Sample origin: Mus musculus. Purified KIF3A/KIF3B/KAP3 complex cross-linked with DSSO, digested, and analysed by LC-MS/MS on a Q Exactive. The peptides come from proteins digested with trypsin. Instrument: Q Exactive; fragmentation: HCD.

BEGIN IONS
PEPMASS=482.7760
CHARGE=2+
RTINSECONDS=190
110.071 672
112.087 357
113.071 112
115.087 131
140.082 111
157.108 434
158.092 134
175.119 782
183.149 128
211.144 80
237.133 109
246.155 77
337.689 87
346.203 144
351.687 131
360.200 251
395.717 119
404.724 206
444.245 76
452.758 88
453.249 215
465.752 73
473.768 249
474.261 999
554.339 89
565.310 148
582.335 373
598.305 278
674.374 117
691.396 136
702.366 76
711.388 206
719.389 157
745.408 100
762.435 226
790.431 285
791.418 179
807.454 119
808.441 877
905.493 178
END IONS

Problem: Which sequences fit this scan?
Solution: RPLSQHAR [99%]

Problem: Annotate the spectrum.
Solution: immonium H 110.071, immonium R-NH3 112.087, y1-H2O 157.108, y1-NH3 158.092, y1 175.119, internal PL-CO 183.149, internal PL 211.144, b2-NH3 237.133, y2 246.155, b6-NH3 2+ 351.687, b6 2+ 360.200, b7 2+ 395.717, y7 2+ 404.724, precursor-H2O 2+ 473.768, precursor-NH3 2+ 474.261, a5 554.339, b5-NH3 565.310, b5 582.335, y5 598.305, a6 691.396, b6-NH3 702.366, y6 711.388, b6 719.389, a7 762.435, b7 790.431, y7-NH3 791.418, y7 808.441

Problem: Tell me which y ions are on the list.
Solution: y1, y2, y5, y6 and y7.

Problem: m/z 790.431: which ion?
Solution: What appears at m/z 790.431 is b7, namely the first 7 residues (RPLSQHA), charge 1+.

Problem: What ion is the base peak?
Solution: Peak m/z 474.261 -> precursor-NH3 2+: the whole peptide after loss of ammonia.